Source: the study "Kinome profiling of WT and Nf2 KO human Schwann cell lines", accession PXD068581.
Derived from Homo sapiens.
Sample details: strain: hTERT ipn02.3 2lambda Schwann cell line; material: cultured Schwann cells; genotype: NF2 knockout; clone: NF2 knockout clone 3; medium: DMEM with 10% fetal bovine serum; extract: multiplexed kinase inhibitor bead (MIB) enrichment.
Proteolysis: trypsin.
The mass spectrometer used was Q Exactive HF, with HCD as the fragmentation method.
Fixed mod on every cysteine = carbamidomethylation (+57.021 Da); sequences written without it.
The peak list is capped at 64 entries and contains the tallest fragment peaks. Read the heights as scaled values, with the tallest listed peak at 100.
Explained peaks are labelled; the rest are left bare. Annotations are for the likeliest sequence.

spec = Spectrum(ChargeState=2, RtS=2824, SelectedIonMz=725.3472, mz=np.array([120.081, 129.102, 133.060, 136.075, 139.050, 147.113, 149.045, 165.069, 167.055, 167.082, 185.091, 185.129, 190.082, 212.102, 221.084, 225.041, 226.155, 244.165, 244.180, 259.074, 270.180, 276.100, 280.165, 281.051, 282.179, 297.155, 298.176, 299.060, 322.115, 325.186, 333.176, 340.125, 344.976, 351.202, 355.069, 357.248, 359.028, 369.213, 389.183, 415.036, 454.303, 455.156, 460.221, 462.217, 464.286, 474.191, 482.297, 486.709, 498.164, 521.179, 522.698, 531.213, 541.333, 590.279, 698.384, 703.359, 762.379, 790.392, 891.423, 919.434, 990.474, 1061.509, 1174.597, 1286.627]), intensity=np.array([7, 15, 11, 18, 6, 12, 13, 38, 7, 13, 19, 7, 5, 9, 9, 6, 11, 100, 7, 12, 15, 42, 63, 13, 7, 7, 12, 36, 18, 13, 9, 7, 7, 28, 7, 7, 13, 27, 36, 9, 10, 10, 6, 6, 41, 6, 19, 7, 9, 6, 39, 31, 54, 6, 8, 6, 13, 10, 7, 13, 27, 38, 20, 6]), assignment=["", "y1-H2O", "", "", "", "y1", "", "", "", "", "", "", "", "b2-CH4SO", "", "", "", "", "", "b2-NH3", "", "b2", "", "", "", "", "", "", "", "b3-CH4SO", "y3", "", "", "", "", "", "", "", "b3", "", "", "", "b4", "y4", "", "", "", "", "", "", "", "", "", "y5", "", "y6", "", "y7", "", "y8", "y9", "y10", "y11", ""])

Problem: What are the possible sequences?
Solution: M[+15.9949]QLAAESLQEADK (confidence 99%)

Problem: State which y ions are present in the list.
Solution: y1, y3, y4, y5, y6, y7, y8, y9, y10 and y11.

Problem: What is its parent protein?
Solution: Conserved oligomeric Golgi complex subunit 7 (COG7, P83436), residues 118 to 130.